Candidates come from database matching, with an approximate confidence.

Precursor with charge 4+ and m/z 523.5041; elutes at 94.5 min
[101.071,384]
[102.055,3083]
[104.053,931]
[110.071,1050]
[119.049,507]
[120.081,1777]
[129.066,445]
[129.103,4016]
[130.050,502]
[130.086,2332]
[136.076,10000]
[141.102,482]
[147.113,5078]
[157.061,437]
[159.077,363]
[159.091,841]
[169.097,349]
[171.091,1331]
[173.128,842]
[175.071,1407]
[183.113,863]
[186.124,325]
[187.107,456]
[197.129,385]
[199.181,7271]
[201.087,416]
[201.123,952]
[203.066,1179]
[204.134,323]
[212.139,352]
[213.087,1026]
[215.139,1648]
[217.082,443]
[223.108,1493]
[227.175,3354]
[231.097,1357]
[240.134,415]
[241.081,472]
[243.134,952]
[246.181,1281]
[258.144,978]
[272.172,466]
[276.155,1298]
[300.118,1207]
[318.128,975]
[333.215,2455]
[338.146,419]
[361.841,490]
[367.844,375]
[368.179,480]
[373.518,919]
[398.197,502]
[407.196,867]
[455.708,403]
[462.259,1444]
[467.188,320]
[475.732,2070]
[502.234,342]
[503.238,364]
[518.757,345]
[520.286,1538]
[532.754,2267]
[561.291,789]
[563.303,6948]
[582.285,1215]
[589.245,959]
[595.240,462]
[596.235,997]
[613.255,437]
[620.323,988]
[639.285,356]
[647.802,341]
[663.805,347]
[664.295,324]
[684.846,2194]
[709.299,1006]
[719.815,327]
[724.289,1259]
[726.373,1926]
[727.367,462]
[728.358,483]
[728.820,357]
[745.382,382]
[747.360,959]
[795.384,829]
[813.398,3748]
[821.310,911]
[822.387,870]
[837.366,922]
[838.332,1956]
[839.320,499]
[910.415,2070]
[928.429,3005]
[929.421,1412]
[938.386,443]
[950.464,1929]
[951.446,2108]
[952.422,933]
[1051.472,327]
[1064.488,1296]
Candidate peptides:
1. LLEAHEEQNVDSYTESVK [0.99]
PTMs: none; Elemental formula: C89H139N23O35; Intensity explained: 65%; Backbone bonds with an ion: 12 of 17; Source protein: Alpha-soluble NSF attachment protein (NAPA, P54920); Species: Homo sapiens; Measured neutral mass: 2089.987 Da; Order not fixed by the main ion series: E3-E7
Peak labels:
147.11: y1
246.18: y2
333.22: y3
462.26: y4
563.30: y5
726.37: y6
813.40: y7
407.20: y7²⁺
928.43: y8
227.18: b2
822.39: b7
950.46: b8
475.73: b8²⁺
1064.49: b9
532.75: b9²⁺
582.29: b10²⁺
129.10: y1-H2O
130.09: y1-NH3
795.38: y7-H2O
398.20: y7-H2O²⁺
910.42: y8-H2O
455.71: y8-H2O²⁺
199.18: a2
169.10: internal SV-H2O
175.07: internal DS-CO
187.11: internal SV
201.09: internal EA
203.07: internal DS
213.09: internal TE-H2O
215.14: internal LE-CO
217.08: internal ES
231.10: internal TE
243.13: internal LE
300.12: internal TES-H2O
318.13: internal TES
338.15: internal EAH
467.19: internal EAHE
101.07: imm Q
102.06: imm E
110.07: imm H
136.08: imm Y

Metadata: This sample is of Homo sapiens origin. Experimental condition: material: colorectal tissue, microdissected cells (FFPE); clinical group: adenoma. Digested with trypsin. Precursors were fragmented using HCD.